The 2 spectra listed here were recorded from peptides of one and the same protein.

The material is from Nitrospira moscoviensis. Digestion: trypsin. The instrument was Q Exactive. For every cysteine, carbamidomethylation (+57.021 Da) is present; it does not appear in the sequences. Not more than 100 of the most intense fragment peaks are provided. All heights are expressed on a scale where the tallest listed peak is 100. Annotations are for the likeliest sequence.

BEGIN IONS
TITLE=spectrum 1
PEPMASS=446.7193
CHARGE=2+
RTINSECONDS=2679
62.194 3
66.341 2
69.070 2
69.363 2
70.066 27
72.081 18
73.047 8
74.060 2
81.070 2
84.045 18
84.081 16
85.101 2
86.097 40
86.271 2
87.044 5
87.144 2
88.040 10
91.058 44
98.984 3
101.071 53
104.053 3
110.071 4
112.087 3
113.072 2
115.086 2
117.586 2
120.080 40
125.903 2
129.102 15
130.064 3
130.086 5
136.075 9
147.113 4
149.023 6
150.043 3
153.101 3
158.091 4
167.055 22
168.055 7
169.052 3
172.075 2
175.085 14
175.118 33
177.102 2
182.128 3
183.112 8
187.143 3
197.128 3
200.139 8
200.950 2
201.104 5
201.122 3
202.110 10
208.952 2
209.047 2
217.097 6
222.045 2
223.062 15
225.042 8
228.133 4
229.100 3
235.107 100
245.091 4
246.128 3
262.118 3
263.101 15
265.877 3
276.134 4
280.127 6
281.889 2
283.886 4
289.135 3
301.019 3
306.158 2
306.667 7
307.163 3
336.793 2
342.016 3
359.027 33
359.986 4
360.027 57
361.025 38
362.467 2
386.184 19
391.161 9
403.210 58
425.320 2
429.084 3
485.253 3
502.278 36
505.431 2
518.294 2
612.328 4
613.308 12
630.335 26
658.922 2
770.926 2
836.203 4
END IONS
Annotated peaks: y1 +R (175.118); y2 +M (306.158); y3 +P (403.210); y4 +V (502.278); y5 +Q (630.335); b2 +DF (263.101); b3 +Q (391.161); y1-NH3 (158.091); y2-NH3 (289.135); y3-NH3 (386.184); y4-NH3 (485.253); y5-NH3 (613.308); b2-H2O (245.091); a1 (88.040); a2 (235.107); internal VP (197.128); internal QV-CO (200.139); internal PM-CO (201.104); internal QV (228.133); internal PM (229.100); internal FQ (276.134); imm. P (70.066); imm. V (72.081); imm. Q-NH3 (84.045); imm. Q (101.071); imm. M (104.053); imm. R-NH3 (112.087); imm. F (120.080)
Interpretation: DFQVPMR
Posterior probability: 99%

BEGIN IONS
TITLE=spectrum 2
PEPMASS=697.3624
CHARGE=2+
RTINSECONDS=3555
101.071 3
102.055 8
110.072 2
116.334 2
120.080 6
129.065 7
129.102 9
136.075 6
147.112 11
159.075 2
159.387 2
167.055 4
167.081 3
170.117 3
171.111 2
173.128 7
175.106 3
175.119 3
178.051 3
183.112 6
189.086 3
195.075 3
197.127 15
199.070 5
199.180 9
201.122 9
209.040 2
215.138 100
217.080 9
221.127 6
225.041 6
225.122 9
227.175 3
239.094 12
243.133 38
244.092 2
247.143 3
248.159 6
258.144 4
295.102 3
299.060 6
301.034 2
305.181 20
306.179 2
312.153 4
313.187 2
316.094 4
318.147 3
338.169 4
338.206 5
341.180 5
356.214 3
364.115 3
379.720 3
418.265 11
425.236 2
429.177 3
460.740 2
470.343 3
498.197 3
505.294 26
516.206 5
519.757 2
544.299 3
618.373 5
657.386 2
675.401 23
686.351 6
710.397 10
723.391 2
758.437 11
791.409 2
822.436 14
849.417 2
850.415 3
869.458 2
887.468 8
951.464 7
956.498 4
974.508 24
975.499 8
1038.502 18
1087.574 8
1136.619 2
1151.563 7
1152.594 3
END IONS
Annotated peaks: y1 +K (147.112); y2 +T (248.159); y3 +G (305.181); y4 +L (418.265); y5 +S (505.294); y6 +L (618.373); y7 +G (675.401); y7^2 (338.206); y8 +M[Oxidation] (822.436); y9 +E (951.464); y10 +S (1038.502); y10^2 (519.757); b2 +EI (243.133); b3 +L (356.214); y1-H2O (129.102); y7-H2O (657.386); y8-CH4SO (758.437); y10-CH4SO (974.508); b2-H2O (225.122); b4-H2O (425.236); a1 (102.055); a2 (215.138); internal GT (159.075); internal GL (171.111); internal LS-CO (173.128); internal LS-H2O (183.112); internal SE-CO (189.086); internal SE-H2O (199.070); internal IL-CO (199.180); internal LS (201.122); internal SE (217.080); internal IL (227.175); internal GLS (258.144); internal M[Oxidation]GL (318.147); internal SEM[Oxidation] (364.115)
Interpretation: EILSEM[Oxidation]GLSLGTK
Posterior probability: 99%

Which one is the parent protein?
DNA-directed RNA polymerase subunit alpha (rpoA, A0A0K2G9L2).

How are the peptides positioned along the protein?
DFQVPMR (7-13), EILSEMGLSLGTK (307-319).

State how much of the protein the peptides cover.
20 of 332 amino acid residues (6%).